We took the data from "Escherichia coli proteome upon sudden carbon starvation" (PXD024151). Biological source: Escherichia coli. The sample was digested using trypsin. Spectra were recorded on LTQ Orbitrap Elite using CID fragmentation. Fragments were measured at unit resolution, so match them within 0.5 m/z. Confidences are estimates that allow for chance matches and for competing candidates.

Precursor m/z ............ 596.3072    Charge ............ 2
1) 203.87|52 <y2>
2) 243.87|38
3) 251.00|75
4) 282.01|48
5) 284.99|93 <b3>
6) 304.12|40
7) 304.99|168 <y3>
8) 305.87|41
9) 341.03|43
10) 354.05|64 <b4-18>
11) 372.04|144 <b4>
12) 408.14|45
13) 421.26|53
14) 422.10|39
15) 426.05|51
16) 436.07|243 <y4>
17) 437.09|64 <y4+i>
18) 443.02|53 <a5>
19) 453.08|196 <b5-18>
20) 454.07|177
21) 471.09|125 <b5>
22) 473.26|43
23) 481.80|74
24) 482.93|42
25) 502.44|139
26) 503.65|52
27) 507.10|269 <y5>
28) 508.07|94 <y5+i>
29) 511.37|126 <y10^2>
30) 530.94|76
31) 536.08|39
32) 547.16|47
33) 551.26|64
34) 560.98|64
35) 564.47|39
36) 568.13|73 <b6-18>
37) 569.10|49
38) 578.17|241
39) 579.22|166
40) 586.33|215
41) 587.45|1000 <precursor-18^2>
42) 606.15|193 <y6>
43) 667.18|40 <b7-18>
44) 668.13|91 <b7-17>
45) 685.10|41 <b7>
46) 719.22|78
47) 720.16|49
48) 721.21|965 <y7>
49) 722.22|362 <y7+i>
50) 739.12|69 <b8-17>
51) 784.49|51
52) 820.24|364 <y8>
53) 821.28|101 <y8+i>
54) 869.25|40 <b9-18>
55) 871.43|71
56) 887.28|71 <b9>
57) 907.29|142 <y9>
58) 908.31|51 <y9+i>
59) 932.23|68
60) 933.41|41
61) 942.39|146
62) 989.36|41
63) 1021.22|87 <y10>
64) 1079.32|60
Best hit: LGNSVDVAMTGK [99%]
Calculated monoisotopic mass: 1190.5965 Da
Precursor mass error: +2.8 ppm
Matched intensity: 67%
Bonds covered: 9 of 11
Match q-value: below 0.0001
Neutral mass: 1190.600 Da
Residues whose order the peaks leave open: L1-G2, G11-K12